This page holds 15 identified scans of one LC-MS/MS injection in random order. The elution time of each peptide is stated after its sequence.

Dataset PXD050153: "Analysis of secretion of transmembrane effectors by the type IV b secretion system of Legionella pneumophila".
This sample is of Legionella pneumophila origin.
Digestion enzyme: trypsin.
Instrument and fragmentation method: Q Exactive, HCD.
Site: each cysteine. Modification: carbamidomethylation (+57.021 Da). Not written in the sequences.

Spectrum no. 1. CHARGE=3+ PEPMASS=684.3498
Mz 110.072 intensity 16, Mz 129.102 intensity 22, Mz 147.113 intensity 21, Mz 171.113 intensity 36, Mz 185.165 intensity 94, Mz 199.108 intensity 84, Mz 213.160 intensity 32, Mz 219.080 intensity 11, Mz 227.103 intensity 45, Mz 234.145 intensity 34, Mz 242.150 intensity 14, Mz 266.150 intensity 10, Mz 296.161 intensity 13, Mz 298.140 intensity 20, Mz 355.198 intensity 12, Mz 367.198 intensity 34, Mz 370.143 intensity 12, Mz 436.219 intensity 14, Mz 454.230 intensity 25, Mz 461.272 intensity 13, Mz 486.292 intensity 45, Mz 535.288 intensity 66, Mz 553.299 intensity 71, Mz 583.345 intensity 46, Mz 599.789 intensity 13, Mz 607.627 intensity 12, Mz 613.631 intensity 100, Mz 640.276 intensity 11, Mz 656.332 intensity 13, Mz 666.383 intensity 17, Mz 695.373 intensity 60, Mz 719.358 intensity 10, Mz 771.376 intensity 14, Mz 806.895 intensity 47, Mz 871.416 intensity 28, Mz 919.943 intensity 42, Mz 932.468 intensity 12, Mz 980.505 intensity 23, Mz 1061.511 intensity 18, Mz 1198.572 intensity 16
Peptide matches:
#1 LVPEATELHEQDEVNLSK (prob. 99%)
Peak labels:
imm H	110.072
y1-H2O	129.102
y1	147.113
a2	185.165
b2	213.160
y2	234.145
internal PEA	298.140
y4	461.272
y10++	599.789
y16+++	613.631
y11++	656.332
y13++	771.376
y14++	806.895
y15++	871.416
y16++	919.943
y8	932.468
y9	1061.511
y10	1198.572
Eluted at 24.8 min

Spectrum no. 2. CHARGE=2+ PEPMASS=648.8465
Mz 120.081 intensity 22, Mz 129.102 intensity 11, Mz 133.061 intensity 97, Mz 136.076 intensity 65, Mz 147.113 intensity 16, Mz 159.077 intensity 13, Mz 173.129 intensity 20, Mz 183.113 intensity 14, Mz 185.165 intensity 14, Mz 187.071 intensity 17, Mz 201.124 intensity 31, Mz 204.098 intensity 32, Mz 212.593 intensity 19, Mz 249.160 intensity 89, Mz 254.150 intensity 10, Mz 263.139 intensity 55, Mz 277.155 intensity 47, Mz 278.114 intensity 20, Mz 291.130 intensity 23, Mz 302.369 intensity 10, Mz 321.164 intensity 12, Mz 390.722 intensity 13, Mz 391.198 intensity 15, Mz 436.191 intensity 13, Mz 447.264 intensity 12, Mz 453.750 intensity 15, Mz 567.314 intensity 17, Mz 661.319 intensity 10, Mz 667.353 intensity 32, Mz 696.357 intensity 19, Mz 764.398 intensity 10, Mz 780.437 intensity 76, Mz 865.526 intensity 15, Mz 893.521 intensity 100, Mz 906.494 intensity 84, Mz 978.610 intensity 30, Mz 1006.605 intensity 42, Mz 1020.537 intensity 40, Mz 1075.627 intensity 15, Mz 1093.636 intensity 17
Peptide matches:
#1 IYNPIESAYVK (prob. 99%)
Peak labels:
y1-H2O	129.102
imm Y	136.076
y1	147.113
a2	249.160
b2	277.155
b3	391.198
y8++	453.750
y5	567.314
internal PIESAY	661.319
y6	696.357
y8	906.494
y9	1020.537
Eluted at 31.5 min

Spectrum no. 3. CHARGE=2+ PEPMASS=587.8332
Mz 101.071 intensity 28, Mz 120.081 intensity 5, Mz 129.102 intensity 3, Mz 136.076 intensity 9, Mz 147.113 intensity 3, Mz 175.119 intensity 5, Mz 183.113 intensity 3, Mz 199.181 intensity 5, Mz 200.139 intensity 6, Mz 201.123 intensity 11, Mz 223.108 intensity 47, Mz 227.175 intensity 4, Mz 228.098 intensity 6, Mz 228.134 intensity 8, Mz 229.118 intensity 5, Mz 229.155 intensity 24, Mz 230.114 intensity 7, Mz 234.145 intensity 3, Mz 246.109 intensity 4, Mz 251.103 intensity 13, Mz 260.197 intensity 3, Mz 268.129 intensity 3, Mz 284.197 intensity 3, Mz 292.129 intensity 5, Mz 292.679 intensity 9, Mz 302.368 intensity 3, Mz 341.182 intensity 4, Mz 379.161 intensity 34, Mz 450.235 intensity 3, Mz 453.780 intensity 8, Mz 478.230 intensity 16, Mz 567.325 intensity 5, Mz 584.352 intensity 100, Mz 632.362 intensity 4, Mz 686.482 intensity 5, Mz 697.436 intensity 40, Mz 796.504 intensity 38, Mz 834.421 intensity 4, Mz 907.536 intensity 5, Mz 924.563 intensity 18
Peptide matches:
#1 SYQVIPQLAR (prob. 99%)
Peak labels:
imm Q	101.071
imm Y	136.076
y1	175.119
internal QV-CO	200.139
a2	223.108
internal QV	228.134
b2	251.103
internal YQ	292.129
y5++	292.679
b3	379.161
a4	450.235
b4	478.230
y5-NH3	567.325
y5	584.352
y6	697.436
y7	796.504
y8-NH3	907.536
y8	924.563
Eluted at 29.6 min

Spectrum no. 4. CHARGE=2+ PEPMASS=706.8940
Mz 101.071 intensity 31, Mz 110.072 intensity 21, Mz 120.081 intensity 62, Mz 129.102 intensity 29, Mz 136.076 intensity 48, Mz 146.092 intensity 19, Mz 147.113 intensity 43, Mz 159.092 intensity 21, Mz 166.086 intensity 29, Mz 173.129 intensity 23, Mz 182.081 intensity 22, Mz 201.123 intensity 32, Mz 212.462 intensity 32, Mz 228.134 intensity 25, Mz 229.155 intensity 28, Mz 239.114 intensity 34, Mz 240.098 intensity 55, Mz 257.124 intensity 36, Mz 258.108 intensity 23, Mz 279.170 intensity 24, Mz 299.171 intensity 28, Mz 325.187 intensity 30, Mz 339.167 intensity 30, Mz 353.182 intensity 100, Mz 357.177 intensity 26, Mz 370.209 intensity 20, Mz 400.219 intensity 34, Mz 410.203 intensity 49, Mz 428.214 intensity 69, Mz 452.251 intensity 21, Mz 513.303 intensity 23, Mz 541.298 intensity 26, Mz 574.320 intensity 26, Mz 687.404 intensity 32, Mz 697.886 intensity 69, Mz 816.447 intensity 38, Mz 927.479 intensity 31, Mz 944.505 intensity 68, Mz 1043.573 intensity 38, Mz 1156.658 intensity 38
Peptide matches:
#1 QQLVQEIEQAVK (prob. 99%)
Peak labels:
a1	101.071
y1-H2O	129.102
y1	147.113
internal VQ	228.134
y2-NH3	229.155
b2-H2O	239.114
b2-NH3	240.098
b2	257.124
internal QE	258.108
internal QAV	299.171
internal VQE-H2O	339.167
b3-NH3	353.182
internal VQE	357.177
b3	370.209
internal EQAV	428.214
b4-NH3	452.251
y5	574.320
y6	687.404
prec-H2O++	697.886
y7	816.447
y8-NH3	927.479
y8	944.505
y9	1043.573
y10	1156.658
Eluted at 38.8 min

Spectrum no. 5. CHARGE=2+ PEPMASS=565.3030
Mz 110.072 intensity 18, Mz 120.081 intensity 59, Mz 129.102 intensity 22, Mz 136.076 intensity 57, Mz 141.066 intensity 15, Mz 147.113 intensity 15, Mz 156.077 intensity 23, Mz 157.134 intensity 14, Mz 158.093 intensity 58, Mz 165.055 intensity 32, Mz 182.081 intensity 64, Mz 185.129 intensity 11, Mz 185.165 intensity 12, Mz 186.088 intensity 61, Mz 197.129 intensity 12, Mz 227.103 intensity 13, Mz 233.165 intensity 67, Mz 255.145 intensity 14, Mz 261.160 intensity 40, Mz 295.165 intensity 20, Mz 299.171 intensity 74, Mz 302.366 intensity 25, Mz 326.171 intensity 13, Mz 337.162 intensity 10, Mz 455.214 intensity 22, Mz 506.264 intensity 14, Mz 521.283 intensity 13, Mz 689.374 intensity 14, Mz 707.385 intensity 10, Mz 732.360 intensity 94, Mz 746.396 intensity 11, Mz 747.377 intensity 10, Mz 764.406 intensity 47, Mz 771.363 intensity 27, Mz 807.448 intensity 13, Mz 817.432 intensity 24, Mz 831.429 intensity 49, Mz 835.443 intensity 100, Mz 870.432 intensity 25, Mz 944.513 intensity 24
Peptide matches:
#1 NAIVPEVEMK (prob. 99%)
Peak labels:
y1-H2O	129.102
y1	147.113
a2	158.093
b2	186.088
b3	299.171
internal VPE	326.171
internal PEVE	455.214
y4	506.264
y6	732.360
y7	831.429
y8	944.513
Eluted at 26.6 min

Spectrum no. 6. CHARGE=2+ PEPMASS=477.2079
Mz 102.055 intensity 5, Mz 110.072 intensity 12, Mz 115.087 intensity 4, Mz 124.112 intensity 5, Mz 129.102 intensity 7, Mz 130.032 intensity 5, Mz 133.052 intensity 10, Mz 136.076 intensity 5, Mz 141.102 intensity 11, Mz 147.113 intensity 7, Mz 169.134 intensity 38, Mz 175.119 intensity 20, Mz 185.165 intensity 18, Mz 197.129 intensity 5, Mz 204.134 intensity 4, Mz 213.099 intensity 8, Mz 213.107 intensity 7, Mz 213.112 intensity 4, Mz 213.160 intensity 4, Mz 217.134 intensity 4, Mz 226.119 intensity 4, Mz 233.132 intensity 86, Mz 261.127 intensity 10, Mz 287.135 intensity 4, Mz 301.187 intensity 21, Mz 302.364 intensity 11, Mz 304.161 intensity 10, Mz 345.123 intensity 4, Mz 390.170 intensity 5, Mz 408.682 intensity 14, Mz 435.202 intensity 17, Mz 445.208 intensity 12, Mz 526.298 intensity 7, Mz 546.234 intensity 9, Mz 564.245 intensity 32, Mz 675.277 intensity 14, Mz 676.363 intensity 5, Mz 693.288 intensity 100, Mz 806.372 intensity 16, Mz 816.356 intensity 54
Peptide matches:
#1 M(+15.99)IEEMER (prob. 99%)
Peak labels:
imm E	102.055
y1	175.119
b2-CH4SO	197.129
a2	233.132
b2	261.127
y2-NH3	287.135
y2	304.161
b3	390.170
y3	435.202
prec-CH4SO++	445.208
y4-H2O	546.234
y4	564.245
y5-H2O	675.277
y5	693.288
y6	806.372
Eluted at 12.2 min

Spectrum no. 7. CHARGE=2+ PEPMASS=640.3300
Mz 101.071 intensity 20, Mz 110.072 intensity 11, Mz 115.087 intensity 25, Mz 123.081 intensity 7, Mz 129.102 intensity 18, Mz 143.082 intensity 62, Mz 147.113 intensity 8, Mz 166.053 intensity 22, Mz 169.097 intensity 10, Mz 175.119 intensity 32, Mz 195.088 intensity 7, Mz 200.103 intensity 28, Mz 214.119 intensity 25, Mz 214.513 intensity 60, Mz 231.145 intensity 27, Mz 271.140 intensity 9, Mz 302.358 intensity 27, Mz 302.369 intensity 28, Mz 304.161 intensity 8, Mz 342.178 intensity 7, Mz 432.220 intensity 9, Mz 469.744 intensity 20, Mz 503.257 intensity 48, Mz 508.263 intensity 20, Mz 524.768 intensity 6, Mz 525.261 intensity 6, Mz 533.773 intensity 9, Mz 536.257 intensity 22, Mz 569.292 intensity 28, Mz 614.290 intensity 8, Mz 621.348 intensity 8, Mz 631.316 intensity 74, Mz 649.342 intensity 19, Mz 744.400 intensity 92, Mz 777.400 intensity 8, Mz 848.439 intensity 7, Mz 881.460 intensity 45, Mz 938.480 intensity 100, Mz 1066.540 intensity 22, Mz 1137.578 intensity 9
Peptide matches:
#1 AAAQGHLQAQER (prob. 99%)
Peak labels:
imm Q	101.071
imm H	110.072
a2	115.087
b2	143.082
y1	175.119
internal GH	195.088
internal AQ	200.103
b3	214.119
internal AAQ	271.140
y2	304.161
b4	342.178
y3	432.220
y8++	469.744
y4	503.257
a6	508.263
y9-H2O++	524.768
y9-NH3++	525.261
y9++	533.773
b6	536.257
y10++	569.292
y5-NH3	614.290
a7	621.348
y5	631.316
b7	649.342
y6	744.400
b8	777.400
b9	848.439
y7	881.460
y8	938.480
y9	1066.540
y10	1137.578
Eluted at 8.0 min

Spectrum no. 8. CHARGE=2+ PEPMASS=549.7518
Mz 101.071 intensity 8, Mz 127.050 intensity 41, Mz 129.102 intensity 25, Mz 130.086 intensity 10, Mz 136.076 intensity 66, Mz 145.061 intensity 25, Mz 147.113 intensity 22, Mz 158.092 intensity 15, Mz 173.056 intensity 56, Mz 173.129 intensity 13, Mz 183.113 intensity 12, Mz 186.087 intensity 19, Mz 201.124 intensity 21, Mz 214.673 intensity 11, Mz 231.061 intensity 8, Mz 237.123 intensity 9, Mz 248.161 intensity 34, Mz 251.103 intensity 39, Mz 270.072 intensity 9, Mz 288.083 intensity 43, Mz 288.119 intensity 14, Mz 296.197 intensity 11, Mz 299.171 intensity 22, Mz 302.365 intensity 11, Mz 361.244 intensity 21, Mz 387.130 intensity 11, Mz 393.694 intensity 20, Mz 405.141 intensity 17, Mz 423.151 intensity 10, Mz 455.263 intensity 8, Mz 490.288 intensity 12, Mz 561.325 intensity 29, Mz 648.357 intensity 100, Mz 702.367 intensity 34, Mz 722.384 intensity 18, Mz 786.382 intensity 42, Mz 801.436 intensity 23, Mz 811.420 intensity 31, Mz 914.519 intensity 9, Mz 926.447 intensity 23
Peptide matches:
#1 GDDYSAELTK (prob. 99%)
Peak labels:
y1-H2O	129.102
y1-NH3	130.086
imm Y	136.076
a2	145.061
y1	147.113
b2	173.056
internal DD	231.061
y2	248.161
internal YS	251.103
b3-H2O	270.072
b3	288.083
internal SAE	288.119
y3	361.244
y4	490.288
y5	561.325
y6	648.357
y7	811.420
y8	926.447
Eluted at 17.0 min

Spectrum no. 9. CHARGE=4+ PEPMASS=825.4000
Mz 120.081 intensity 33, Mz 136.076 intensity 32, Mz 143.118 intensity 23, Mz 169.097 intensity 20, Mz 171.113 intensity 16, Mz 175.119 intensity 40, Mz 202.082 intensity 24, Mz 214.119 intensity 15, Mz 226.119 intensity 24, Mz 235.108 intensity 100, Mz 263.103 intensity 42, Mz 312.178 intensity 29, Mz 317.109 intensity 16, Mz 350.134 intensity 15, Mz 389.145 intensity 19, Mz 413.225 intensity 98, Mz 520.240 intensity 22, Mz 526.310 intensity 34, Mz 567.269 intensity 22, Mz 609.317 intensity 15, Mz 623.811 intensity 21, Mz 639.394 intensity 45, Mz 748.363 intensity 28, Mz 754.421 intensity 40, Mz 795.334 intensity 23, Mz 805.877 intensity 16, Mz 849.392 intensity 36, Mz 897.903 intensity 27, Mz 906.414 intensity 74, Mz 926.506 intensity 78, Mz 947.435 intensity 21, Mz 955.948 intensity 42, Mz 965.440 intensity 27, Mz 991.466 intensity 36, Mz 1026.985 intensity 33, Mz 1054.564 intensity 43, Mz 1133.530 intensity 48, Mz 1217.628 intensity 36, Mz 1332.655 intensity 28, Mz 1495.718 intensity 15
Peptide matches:
#1 DFSGLQM(+15.99)IGPALAAVNSDYDYQTADLITHR (prob. 99%)
Peak labels:
imm F	120.081
imm Y	136.076
internal GL-CO	143.118
internal PA	169.097
internal GL	171.113
y1	175.119
internal NS	202.082
internal VN	214.119
internal GPA	226.119
a2	235.108
b2	263.103
y2	312.178
internal NSD	317.109
b3	350.134
b4-H2O	389.145
y3	413.225
b5	520.240
y4	526.310
y10++	609.317
y5	639.394
y12++	748.363
y6	754.421
b7	795.334
y13++	805.877
y14++	849.392
y15-NH3++	897.903
y15++	906.414
y8	926.506
b9-H2O	947.435
y16++	955.948
b9	965.440
y17++	991.466
y18++	1026.985
y9	1054.564
b11	1133.530
y10	1217.628
y11	1332.655
y12	1495.718
Eluted at 49.9 min

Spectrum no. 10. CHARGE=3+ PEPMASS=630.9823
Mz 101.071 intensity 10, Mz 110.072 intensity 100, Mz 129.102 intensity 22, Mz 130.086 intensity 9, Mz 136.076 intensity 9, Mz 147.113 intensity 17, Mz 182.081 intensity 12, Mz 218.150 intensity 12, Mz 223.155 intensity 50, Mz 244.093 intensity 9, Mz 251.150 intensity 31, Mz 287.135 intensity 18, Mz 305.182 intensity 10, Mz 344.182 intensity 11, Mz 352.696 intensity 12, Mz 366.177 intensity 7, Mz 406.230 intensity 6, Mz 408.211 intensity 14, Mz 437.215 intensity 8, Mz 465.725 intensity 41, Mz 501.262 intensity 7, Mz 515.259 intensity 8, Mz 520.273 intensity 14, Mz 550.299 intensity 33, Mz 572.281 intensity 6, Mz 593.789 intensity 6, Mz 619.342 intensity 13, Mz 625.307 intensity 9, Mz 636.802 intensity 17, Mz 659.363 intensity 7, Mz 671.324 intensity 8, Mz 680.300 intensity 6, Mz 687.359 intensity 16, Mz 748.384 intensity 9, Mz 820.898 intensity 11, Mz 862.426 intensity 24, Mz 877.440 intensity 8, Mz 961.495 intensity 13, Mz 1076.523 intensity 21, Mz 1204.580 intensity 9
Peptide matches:
#1 HIDLAHQDVNEVNTSAK (prob. 99%)
Peak labels:
imm Q	101.071
imm H	110.072
y1-H2O	129.102
y1-NH3	130.086
y1	147.113
y2	218.150
a2	223.155
internal QD	244.093
b2	251.150
y3	305.182
b6++	344.182
b3	366.177
y4	406.230
b7++	408.211
internal DLAH	437.215
b8++	465.725
b9++	515.259
y5	520.273
b5	550.299
b10++	572.281
y11-H2O++	593.789
y6	619.342
prec-NH3+++	625.307
b11++	636.802
a6	659.363
y12++	671.324
b6	687.359
y7	748.384
y15++	820.898
y8	862.426
y16++	877.440
y9	961.495
y10	1076.523
y11	1204.580
Eluted at 16.3 min

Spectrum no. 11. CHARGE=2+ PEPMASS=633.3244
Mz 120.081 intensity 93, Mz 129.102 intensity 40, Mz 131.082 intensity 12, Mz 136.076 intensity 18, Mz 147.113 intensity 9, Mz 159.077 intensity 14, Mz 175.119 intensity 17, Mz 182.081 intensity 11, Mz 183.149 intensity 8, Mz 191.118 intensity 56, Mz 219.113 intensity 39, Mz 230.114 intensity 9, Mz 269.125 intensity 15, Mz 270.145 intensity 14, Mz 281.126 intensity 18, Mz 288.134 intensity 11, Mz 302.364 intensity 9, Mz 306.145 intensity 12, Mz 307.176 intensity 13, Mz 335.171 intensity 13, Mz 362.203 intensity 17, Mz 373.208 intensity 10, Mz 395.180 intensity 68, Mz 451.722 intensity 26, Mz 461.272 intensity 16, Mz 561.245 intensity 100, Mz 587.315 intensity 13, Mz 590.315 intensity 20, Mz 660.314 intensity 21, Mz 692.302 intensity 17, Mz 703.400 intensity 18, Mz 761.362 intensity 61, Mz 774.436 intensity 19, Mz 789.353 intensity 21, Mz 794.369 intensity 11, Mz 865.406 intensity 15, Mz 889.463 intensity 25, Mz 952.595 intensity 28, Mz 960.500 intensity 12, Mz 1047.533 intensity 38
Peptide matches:
#1 FASADALEVNTK (prob. 99%)
Peak labels:
imm F	120.081
y1-H2O	129.102
y1	147.113
a2	191.118
b2	219.113
internal ASA	230.114
b3-H2O	288.134
b3	306.145
y3	362.203
y4	461.272
y5	590.315
y6	703.400
y7	774.436
y8	889.463
y9	960.500
y10	1047.533
Eluted at 22.8 min

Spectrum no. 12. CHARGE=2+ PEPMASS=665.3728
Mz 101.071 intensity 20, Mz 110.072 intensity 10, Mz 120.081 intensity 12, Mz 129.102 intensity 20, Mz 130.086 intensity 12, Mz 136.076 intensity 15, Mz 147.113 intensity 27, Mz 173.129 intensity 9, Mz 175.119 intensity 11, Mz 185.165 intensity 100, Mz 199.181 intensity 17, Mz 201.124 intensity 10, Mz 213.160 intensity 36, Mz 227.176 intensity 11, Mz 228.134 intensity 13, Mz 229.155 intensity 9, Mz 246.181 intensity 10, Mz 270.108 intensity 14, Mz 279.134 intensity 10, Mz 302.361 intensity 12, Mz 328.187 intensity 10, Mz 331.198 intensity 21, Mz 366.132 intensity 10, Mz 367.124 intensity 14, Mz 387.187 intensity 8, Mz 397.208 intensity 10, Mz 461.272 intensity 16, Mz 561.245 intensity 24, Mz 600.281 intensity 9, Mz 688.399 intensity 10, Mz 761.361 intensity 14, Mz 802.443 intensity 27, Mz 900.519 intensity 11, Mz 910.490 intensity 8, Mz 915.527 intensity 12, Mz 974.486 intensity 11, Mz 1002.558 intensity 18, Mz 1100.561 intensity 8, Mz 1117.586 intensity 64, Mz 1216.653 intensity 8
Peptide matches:
#1 IVDSLNNINTVK (prob. 99%)
Peak labels:
y1-H2O	129.102
y1-NH3	130.086
y1	147.113
internal SL-CO	173.129
a2	185.165
internal SL	201.124
b2	213.160
internal LN	228.134
y2-NH3	229.155
y2	246.181
b3	328.187
b4-H2O	397.208
y4	461.272
y6	688.399
y7	802.443
y8	915.527
y9	1002.558
y10-NH3	1100.561
y10	1117.586
y11	1216.653
Eluted at 24.2 min

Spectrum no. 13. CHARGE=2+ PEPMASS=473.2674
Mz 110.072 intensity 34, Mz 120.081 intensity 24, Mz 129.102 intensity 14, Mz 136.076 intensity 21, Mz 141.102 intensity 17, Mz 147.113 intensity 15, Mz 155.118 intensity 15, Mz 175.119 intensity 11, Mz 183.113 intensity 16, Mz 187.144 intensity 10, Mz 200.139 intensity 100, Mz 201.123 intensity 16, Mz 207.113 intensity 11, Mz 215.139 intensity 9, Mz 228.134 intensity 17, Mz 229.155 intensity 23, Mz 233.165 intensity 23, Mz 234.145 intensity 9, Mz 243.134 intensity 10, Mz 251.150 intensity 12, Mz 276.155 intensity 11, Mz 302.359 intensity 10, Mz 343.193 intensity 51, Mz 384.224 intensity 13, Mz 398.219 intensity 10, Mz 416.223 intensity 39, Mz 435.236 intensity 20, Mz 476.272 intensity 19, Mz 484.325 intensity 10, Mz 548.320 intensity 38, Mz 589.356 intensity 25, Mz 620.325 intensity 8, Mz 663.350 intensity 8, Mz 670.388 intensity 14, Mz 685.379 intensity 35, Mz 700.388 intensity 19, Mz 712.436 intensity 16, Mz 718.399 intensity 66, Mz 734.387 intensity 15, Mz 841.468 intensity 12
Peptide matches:
#1 NIELSLEK (prob. 99%)
Peak labels:
y1-H2O	129.102
y1	147.113
a2	200.139
b2	228.134
y2	276.155
y4	476.272
y5	589.356
y6-H2O	700.388
y6	718.399
Eluted at 25.7 min

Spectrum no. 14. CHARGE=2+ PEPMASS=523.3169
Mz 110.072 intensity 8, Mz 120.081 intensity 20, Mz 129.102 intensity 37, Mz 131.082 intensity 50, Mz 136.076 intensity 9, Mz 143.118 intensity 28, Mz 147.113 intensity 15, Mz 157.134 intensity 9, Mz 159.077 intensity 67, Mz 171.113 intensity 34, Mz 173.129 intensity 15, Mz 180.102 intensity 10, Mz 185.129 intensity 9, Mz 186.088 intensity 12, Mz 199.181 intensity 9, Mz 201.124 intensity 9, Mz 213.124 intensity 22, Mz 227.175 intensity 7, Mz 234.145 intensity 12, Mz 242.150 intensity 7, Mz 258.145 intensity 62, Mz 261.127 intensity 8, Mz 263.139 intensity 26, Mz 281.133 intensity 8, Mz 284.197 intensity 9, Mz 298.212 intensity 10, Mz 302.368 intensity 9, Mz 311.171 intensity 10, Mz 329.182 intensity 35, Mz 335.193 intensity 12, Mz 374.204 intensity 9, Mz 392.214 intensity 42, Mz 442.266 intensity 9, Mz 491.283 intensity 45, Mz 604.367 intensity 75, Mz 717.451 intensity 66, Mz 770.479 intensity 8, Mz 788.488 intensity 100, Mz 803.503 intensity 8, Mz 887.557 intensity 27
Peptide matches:
#1 SAVAILVGTSK (prob. 99%)
Peak labels:
y1-H2O	129.102
a2	131.082
internal AV-CO	143.118
y1	147.113
internal AI-CO	157.134
b2	159.077
internal AV	171.113
internal AI	185.129
internal IL-CO	199.181
internal IL	227.175
y2	234.145
internal AVA	242.150
b3	258.145
internal VAI	284.197
internal AIL	298.212
b4-H2O	311.171
b4	329.182
y3	335.193
y4-H2O	374.204
y4	392.214
b5	442.266
y5	491.283
y6	604.367
y7	717.451
y8-H2O	770.479
y8	788.488
y9	887.557
Eluted at 27.1 min

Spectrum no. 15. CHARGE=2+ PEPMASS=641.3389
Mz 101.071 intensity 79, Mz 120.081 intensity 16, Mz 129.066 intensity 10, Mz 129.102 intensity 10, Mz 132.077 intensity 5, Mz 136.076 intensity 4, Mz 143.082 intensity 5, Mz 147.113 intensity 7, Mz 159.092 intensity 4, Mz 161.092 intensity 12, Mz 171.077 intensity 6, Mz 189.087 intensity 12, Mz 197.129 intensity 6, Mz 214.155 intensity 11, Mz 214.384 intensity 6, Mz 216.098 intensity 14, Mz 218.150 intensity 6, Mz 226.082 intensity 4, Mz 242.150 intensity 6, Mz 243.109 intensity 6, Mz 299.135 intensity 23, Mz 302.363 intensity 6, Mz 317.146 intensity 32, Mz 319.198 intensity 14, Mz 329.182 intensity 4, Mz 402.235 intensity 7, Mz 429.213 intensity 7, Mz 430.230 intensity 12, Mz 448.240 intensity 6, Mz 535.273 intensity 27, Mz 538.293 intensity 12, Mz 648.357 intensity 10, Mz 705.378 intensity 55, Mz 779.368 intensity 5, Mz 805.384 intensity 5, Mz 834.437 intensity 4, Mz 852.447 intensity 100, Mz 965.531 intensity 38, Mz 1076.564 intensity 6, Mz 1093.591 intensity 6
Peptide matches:
#1 TSQIFGLSETAK (prob. 99%)
Peak labels:
imm Q	101.071
imm F	120.081
y1-H2O	129.102
y1	147.113
a2	161.092
b2-H2O	171.077
b2	189.087
internal QI-CO	214.155
internal SQ	216.098
y2	218.150
internal QI	242.150
b3-H2O	299.135
b3	317.146
y3	319.198
internal SQI	329.182
a4	402.235
b4	430.230
y4	448.240
y5	535.273
y10-H2O++	538.293
y6	648.357
y7	705.378
b8	834.437
y8	852.447
y9	965.531
y10-NH3	1076.564
y10	1093.591
Eluted at 27.9 min